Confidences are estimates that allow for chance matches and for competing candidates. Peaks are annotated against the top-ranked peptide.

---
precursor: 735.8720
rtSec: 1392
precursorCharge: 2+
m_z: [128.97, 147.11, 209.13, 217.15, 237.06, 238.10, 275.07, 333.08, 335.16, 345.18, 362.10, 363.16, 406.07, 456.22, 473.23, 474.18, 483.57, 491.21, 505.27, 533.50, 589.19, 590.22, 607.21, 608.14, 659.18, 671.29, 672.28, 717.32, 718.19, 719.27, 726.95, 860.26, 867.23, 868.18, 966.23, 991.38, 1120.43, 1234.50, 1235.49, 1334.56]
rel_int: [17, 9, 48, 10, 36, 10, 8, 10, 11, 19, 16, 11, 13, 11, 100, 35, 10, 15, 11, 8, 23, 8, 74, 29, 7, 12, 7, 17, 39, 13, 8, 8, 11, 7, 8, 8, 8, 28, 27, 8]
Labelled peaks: 209.13 -> a2 | 718.19 -> y7 | 237.06 -> b2 | 1234.50 -> y12 | 1235.49 -> y12 isotope | 128.97 -> y1-H2O | 719.27 -> y7 isotope | 406.07 -> y4 | 335.16 -> y3 | 505.27 -> y5 | 867.23 -> b8 | 483.57 -> b9^2 | 333.08 -> b3-H2O | 147.11 -> y1 | 533.50 -> b10^2 | 726.95 -> parent-H2O^2 | 966.23 -> b9 | 860.26 -> y9 | 1120.43 -> y11 | 991.38 -> y10 | 868.18 -> b8 isotope
Leading candidate: HVNEMAANVVASTK (confidence 0.99)
Share of listed intensity explained: 45%
Bond coverage: 10 of 13
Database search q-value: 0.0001
Measured neutral mass: 1469.729 Da
Stretches of unproven order: H1-V2, S12-T13

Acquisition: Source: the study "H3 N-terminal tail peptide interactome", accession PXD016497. Sample species: Xenopus laevis. Sample conditions: material: egg extract; extract: biotinylated H3.3 N-terminal tail peptide pull-down, streptavidin beads. Protease for the digest: trypsin. For these measurements the instrument was Orbitrap Fusion and fragmentation was done by HCD. Fragments were measured at unit resolution, so match them within 0.5 m/z.